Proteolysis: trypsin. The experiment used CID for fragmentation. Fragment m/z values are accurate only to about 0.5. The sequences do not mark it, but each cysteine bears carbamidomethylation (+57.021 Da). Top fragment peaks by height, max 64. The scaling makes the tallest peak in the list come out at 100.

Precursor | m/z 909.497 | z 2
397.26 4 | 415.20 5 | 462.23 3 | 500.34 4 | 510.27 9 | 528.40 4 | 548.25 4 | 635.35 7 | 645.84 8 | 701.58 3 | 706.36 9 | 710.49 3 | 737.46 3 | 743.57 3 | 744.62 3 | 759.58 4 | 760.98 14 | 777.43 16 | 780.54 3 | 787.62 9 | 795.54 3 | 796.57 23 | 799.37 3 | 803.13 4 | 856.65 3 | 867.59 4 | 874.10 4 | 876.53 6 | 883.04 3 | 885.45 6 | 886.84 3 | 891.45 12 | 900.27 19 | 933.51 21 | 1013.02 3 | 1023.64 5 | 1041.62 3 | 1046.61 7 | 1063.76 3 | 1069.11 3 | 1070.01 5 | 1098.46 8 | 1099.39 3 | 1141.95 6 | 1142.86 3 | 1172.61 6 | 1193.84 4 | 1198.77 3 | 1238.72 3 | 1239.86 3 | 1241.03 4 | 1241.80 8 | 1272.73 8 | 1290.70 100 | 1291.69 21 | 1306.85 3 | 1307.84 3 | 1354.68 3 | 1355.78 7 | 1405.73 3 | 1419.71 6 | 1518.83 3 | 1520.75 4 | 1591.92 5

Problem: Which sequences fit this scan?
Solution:
1. IIATEPFLGVAASHTYK (99%)

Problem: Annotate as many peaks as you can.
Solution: 1290.70 -> y12, 796.57 -> y15²⁺, 1291.69 -> y12 isotope, 933.51 -> y9, 900.27 -> prec-H2O²⁺, 777.43 -> y7, 760.98 -> y14²⁺, 510.27 -> b5-H2O, 706.36 -> y6, 787.62 -> y15-H2O²⁺, 1272.73 -> y12-H2O, 645.84 -> y12²⁺, 1046.61 -> y10, 635.35 -> y5, 1419.71 -> y13, 885.45 -> b8, 876.53 -> y8, 1591.92 -> y15, 1023.64 -> b10-H2O, 1520.75 -> y14, 548.25 -> y4, 867.59 -> b8-H2O, 500.34 -> a5, 528.40 -> b5, 710.49 -> y13²⁺, 1041.62 -> b10